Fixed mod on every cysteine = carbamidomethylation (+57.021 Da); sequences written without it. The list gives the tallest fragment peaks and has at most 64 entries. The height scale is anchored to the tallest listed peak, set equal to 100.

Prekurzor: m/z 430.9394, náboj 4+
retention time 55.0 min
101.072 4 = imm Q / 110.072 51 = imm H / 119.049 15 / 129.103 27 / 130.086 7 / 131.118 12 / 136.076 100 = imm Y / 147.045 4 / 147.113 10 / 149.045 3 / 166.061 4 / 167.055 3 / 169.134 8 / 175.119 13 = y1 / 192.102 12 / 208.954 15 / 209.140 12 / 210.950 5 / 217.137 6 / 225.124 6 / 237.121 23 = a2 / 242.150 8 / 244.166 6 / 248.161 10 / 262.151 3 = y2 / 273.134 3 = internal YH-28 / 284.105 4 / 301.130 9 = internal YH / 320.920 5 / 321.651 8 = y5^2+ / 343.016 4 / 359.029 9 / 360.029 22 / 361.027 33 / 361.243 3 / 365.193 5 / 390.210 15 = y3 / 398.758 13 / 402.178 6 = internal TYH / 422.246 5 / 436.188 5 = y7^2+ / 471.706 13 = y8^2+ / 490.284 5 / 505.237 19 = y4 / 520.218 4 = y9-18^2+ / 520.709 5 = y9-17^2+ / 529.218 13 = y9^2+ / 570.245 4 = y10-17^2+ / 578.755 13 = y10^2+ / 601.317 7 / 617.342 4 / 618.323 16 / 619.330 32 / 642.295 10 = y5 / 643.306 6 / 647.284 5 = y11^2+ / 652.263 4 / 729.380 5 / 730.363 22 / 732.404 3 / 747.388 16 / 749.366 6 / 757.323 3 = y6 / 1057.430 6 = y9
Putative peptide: YTYHVDANDHDQSR [firm]
Mods: none
Calculated mass: 1719.7237 Da
Precursor mass error: +2.8 ppm
Bonds covered: 11 of 13
Species: Homo sapiens
Precursor neutral mass: 1719.728 Da

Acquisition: The sample was obtained from Homo sapiens. Conditions of this sample: material: ejaculated spermatozoa. Precursors were fragmented using HCD.